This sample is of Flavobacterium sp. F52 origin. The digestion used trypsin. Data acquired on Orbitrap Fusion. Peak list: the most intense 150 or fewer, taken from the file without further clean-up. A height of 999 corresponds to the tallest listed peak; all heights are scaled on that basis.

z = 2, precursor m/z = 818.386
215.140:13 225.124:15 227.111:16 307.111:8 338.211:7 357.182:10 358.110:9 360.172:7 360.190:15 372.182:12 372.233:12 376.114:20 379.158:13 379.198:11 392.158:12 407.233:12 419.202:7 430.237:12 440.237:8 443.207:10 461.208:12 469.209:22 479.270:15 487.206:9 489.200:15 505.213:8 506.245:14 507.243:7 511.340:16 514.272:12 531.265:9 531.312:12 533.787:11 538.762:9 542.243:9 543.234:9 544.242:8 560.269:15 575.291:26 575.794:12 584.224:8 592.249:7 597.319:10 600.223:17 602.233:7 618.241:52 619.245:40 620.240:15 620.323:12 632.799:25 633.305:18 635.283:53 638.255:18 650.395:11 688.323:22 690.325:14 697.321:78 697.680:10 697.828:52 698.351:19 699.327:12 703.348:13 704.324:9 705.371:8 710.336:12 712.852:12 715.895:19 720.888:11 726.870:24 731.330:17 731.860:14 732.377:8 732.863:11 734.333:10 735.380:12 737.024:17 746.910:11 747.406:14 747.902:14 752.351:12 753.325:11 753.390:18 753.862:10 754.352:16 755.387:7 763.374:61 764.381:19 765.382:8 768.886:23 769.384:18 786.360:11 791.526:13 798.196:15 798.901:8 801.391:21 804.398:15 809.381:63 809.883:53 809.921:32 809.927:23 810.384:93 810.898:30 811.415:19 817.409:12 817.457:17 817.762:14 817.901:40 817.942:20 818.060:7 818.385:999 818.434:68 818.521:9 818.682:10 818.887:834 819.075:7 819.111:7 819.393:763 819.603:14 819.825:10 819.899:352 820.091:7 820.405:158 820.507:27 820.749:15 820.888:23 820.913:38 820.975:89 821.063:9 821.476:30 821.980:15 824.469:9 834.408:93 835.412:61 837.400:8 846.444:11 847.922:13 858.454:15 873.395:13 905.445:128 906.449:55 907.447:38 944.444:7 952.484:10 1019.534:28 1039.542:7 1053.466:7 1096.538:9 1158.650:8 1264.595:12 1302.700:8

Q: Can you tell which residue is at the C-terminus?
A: R (arginine).

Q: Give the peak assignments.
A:
m/z 506.245: y4
m/z 635.283: y5 +E
m/z 763.374: y6 +K
m/z 834.408: y7 +A
m/z 905.445: y8 +A
m/z 575.291: y10²⁺ +MI
m/z 1264.595: y11 +D
m/z 632.799: y11²⁺
m/z 697.321: y12²⁺ +E
m/z 753.862: y13²⁺ +L
m/z 372.182: b3 +ELE
m/z 487.206: b4 +D
m/z 618.241: b5 +M
m/z 731.330: b6 +I
m/z 873.395: b8 +AA
m/z 360.172: y3-NH3
m/z 688.323: y12-H2O²⁺
m/z 225.124: b2-H2O
m/z 600.223: b5-H2O
m/z 215.140: a2
m/z 809.381: prec-H2O²⁺
m/z 818.385: prec²⁺
m/z 376.114: internal-EDM
m/z 489.200: internal-LEDM
m/z 575.794: y10²⁺ iso1
m/z 619.245: b5 iso1
m/z 633.305: y11²⁺ iso1
m/z 697.828: y12²⁺ iso1
m/z 764.381: y6 iso1
m/z 765.382: y6 iso2
m/z 809.883: prec-H2O²⁺ iso1
m/z 810.384: prec-H2O²⁺ iso2
m/z 835.412: y7 iso1
m/z 906.449: y8 iso1
m/z 907.447: y8 iso2

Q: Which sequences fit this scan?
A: ELEDMIAAKEEAMR
ID confidence: 0.99
Could also be: none found